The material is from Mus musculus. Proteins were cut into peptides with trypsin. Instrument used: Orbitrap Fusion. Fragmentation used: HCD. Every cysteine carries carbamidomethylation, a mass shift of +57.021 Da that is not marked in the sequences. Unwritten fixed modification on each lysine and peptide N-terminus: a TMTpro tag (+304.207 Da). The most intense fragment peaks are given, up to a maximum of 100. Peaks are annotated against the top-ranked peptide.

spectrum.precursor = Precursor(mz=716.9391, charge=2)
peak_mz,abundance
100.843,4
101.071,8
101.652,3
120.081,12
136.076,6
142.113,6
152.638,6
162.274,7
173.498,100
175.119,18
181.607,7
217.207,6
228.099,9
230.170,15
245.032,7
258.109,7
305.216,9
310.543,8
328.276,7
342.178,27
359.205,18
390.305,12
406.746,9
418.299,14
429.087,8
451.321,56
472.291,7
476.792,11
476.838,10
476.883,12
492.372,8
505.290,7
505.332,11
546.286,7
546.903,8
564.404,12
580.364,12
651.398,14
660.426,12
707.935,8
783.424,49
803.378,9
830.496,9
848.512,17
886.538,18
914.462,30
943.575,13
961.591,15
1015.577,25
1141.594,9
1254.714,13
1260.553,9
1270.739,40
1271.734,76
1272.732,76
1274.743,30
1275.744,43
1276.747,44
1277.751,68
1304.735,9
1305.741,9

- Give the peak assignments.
  - y1 +R, 175.119
- y3 +PS, 359.205
- y4 +L, 472.291
- y8, 886.538
- y9 +E, 1015.577
- b1 +I, 418.299
- b3 +EI, 660.426
- b5 +TS, 848.512
- b6 +L, 961.591
- y3-NH3, 342.178
- b5-H2O, 830.496
- b6-H2O, 943.575
- a1, 390.305
- prec-H2O(2+), 707.935
- intact tag, 305.216

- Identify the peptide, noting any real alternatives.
  IEITSLLPSR
Estimated confidence: almost certain
Runners-up: none found

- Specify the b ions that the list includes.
  b1, b3, b5 and b6.

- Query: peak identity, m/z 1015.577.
  The peak at m/z 1015.577 belongs to y9, i.e. the last 9 residues (EITSLLPSR), charge 1+.

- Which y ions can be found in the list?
  y1, y3, y4, y8 and y9.

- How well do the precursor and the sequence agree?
  Error in ppm: +1.0 (calculated m/z 716.9384).